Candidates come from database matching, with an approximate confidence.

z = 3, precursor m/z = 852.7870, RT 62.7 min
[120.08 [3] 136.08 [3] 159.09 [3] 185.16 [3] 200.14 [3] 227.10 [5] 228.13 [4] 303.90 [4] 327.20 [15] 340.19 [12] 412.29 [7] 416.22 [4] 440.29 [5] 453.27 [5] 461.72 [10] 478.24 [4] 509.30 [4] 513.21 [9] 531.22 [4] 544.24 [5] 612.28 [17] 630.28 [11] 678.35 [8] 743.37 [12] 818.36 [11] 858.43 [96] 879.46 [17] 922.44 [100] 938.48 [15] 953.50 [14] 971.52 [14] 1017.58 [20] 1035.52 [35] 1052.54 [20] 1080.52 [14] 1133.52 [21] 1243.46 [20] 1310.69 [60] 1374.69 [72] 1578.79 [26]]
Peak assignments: 478.24: y4 | 678.35: y6 | 922.44: y8 | 461.72: y8²⁺ | 1035.52: y9 | 1374.69: y12 | 953.50: y17²⁺ | 327.20: b3 | 440.29: b4 | 200.14: y2-H2O | 858.43: y8-CH4SO | 971.52: y9-CH4SO | 1310.69: y12-CH4SO | 1052.54: b10-NH3 | 185.16: a2 | 412.29: a4 | 340.19: int(LPE) | 453.27: int(LPEL) | 531.22: int(PNSMT)
Sequences that fit: {"VINIPNSMTVLPELLPM(+15.99)SIEMAK": "90%"}
PTMs: oxidation on M17 | Formula: C113H194N26O34S3 | Theoretical neutral mass: 2555.3413 Da | Share of listed intensity explained: 68% | Bond coverage: 8 of 22 | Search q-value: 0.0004 | Source protein: RmlD-like substrate binding domain-containing protein (PPAR00522_LOCUS10480, A0A7S0YFU6) | Precursor neutral mass: 2555.339 Da

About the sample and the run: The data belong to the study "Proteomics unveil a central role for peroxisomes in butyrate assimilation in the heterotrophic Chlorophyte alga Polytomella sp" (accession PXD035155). Taxon: Polytomella sp. SAG 198.80. The sample: strain: SAG 198.80; material: cells; medium: HAP medium with acetate (1 gC/L); time: exponential growth phase. The peptides come from proteins digested with trypsin. Run on Q Exactive HF.